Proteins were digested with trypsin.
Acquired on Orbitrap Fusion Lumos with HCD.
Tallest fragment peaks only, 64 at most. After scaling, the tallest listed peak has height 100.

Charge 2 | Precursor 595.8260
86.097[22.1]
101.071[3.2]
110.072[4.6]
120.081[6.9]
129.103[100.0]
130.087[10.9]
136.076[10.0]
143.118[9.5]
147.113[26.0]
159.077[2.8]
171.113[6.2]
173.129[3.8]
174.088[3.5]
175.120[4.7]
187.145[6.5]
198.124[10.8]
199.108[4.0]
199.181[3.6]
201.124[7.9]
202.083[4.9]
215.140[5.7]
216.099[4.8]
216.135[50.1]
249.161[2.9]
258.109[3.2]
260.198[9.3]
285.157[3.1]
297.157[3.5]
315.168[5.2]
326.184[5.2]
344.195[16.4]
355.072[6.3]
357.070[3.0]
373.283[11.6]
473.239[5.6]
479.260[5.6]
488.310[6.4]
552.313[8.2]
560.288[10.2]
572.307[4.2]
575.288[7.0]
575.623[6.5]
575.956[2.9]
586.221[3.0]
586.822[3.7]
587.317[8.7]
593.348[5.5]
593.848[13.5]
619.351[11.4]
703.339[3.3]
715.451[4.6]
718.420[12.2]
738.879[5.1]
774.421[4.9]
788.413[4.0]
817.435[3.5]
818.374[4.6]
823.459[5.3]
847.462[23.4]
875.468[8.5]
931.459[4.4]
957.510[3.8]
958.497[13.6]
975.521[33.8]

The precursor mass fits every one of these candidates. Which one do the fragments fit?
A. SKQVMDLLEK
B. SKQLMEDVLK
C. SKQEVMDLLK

Which one? C, SKQEVMDLLK. Matching b and y ions: 6 for A, 8 for B and 15 for C.

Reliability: 0.99
Fragment ions: y1 147.113 | y2 260.198 | y3 373.283 | y4 488.310 | y5 619.351 | y6 718.420 | y7 847.462 | y8 975.521 | y9++ 552.313 | b2 216.135 | b3 344.195 | b4 473.239 | b5 572.307 | b7 818.374 | b8 931.459 | y1-H2O 129.103 | y1-NH3 130.087 | y8-H2O 957.510 | y8-NH3 958.497 | y8-H2O++ 479.260 | b2-H2O 198.124 | b2-NH3 199.108 | b3-H2O 326.184 | p-H2O++ 586.822 | p-NH3++ 587.317 | internal-QE 258.109 | immonium L/I 86.097 | immonium Q 101.071